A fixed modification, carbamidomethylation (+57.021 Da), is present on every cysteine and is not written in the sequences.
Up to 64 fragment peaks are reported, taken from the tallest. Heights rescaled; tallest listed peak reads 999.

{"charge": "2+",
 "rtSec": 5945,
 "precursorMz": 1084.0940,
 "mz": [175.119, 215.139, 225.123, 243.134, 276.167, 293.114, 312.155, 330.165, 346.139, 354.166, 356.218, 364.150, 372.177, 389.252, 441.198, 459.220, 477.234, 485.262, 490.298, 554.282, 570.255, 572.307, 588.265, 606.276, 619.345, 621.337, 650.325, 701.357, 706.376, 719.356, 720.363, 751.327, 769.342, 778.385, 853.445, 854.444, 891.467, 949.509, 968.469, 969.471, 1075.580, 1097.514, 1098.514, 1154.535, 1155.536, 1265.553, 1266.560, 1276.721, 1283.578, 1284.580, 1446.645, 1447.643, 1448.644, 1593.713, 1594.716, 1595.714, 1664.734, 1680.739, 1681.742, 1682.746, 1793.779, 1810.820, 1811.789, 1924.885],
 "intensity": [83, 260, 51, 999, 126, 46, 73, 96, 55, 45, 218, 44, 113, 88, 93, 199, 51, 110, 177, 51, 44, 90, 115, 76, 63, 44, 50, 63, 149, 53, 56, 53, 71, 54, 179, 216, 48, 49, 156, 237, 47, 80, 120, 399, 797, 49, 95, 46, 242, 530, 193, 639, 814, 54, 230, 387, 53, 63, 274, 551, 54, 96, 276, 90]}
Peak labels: 778.385 b7; 650.325 b6; 891.467 b8; 1075.580 prec-NH3^2+; 1276.721 y11
Candidates, best first:
  AQEALHQLSQTLILMETIK	possible
Neutral mass: 2166.173 Da
Apparently also in the isolation window: IEIESFYEGEDFSETLTR (2+), giving 175.119 y1; 243.134 b2; 276.167 y2; 356.218 b3; 389.252 y3; 485.262 b4; 490.298 y4; 619.345 y5; 706.376 y6; 719.356 b6; 853.445 y7; 968.469 y8; 1097.514 y9; 1154.535 y10; 1283.578 y11; 1446.645 y12; 1593.713 y13; 1680.739 y14

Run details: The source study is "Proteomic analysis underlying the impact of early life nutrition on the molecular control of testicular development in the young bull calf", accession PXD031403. Sample species: Bos taurus. Recorded for this sample: material: testes parenchyma. Proteolysis was carried out with trypsin. Peptides were fragmented with HCD and the spectra were recorded on Q Exactive.